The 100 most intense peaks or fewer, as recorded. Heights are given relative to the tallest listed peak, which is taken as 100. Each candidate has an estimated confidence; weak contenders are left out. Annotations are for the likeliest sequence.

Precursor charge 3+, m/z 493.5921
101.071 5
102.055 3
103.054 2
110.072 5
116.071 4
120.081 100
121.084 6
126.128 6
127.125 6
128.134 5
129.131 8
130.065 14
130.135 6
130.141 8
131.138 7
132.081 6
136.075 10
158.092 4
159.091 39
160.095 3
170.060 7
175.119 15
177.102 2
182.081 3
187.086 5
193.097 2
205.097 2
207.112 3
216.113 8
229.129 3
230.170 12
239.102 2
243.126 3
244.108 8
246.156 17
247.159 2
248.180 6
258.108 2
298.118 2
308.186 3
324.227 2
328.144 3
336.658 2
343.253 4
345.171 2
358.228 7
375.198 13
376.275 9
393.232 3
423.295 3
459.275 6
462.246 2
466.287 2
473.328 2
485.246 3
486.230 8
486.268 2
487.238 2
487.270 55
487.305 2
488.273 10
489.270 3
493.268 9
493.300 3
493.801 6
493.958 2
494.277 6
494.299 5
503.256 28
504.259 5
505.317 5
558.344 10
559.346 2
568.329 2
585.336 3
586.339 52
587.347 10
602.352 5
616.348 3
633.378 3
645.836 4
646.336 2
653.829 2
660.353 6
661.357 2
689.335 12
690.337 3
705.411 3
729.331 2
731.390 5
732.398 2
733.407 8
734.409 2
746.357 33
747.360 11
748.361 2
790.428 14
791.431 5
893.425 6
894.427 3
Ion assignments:
175.12: y1
246.16: y2
375.20: y3
503.26: y4
689.34: y5
345.17: y5^2
746.36: y6
893.43: y7
358.23: b2
487.27: b3
586.34: b4
733.41: b5
790.43: b6
158.09: y1-NH3
229.13: y2-NH3
485.25: y4-H2O
486.23: y4-NH3
243.13: y4-H2O^2
336.66: y5-NH3^2
729.33: y6-NH3
568.33: b4-H2O
459.28: a3
558.34: a4
705.41: a5
177.10: internal-FG-CO
205.10: internal-FG
216.11: internal-GW-CO
244.11: internal-GW
258.11: internal-QE
101.07: Imm-Q
102.06: Imm-E
120.08: Imm-F
159.09: Imm-W
230.17: whole tag
126.13: tag reporter
127.13: tag reporter
128.13: tag reporter
129.13: tag reporter
130.14: tag reporter
130.14: tag reporter
131.14: tag reporter
121.08: Imm-F M+1
160.10: Imm-W M+1
247.16: y2 M+1
488.27: b3 M+1
504.26: y4 M+1
559.35: a4 M+1
587.35: b4 M+1
690.34: y5 M+1
734.41: b5 M+1
747.36: y6 M+1
748.36: y6 M+2
791.43: b6 M+1
894.43: y7 M+1
Top candidate: [TMT6plex]-GAEVFGWQEAR (high, 99%)
Mods: a TMT 6/10/11-plex tag on the N-terminus
Calculated monoisotopic mass: 1477.7517 Da
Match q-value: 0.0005

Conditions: The origin of the sample is Oceanidesulfovibrio marinus. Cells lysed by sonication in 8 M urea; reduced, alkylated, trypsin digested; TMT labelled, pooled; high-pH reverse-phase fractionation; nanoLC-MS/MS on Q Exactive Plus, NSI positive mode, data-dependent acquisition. Sample details: run type: fraction series; strain: CS1; material: cells. Digestion enzyme: trypsin. Instrument: Q Exactive Plus, HCD.